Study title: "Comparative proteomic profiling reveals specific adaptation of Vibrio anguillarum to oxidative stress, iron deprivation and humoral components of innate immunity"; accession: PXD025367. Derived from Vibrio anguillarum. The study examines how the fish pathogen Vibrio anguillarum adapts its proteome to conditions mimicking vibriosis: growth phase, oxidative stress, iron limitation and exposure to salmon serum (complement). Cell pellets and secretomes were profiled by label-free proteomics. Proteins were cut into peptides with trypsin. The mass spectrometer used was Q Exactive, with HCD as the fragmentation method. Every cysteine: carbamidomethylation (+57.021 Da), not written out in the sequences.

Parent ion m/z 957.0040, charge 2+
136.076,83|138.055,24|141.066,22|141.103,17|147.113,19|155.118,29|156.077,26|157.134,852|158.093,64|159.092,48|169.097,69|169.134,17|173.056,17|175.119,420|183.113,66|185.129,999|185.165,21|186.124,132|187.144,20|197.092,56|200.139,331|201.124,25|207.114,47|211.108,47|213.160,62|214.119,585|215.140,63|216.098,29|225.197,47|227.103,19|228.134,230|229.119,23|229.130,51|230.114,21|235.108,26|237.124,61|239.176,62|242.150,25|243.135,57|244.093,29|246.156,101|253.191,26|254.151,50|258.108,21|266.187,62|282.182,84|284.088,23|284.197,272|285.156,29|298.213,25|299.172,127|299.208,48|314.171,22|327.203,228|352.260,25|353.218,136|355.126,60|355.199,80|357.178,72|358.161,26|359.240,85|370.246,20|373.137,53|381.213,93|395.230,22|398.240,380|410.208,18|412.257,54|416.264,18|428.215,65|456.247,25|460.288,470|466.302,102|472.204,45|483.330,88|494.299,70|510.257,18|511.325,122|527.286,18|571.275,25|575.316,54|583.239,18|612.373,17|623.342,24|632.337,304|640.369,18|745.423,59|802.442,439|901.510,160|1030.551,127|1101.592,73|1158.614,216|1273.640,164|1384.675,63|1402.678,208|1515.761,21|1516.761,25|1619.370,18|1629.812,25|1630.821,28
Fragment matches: {"y1 +R": 175.119, "y2 +A": 246.156, "y3 +L": 359.240, "y4 +T": 460.288, "y5 +D": 575.316, "y6 +G": 632.337, "y7 +I": 745.423, "y8 +G": 802.442, "y9 +V": 901.510, "y10 +E": 1030.551, "y11 +A": 1101.592, "y12 +G": 1158.614, "y13 +D": 1273.640, "y14 +E": 1402.678, "y15 +I": 1515.761, "y16 +N": 1629.812, "b2 +AI": 185.129, "b3 +V": 284.197, "b4 +N": 398.240, "b5 +I": 511.325, "b6 +E": 640.369, "y1-17": 158.093, "y2-17": 229.130, "y14-18": 1384.675, "b3-18": 266.187, "b4-17": 381.213, "b5-17": 494.299, "b6-17": 623.342, "a2": 157.134, "a4": 370.246, "a5": 483.330, "a6": 612.373, "int(DG)": 173.056, "int(IV-28)": 185.165, "int(VN-28)": 186.124, "int(TL-28)": 187.144, "int(NI-28)": 200.139, "int(EV-28)": 201.124, "int(EV-18)": 211.108, "int(IV)": 213.160, "int(VN)": 214.119, "int(TL)": 215.140, "int(NI)": 228.134, "int(EV)": 229.119, "int(IE)": 243.135, "int(DGA)": 244.093, "int(GAE)": 258.108, "int(IVN)": 327.203, "int(NIE)": 357.178, "int(IED)": 358.161, "int(EDGA)": 373.137, "int(VNIE)": 456.247, "int(NIED)": 472.204, "y15 13C": 1516.761, "y16 13C": 1630.821}
Top hit: AIVNIEDGAEVGIGDTLAR
Assignment confidence: 99%
Molecular formula: C81H137N23O30
Share of listed intensity explained: 81%
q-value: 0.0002
Protein: DNA-directed RNA polymerase subunit beta' (rpoC, A0A191W0Z3)
Residues: 1105-1123
Measured neutral mass: 1911.993 Da
Order taken from the database: A1-I2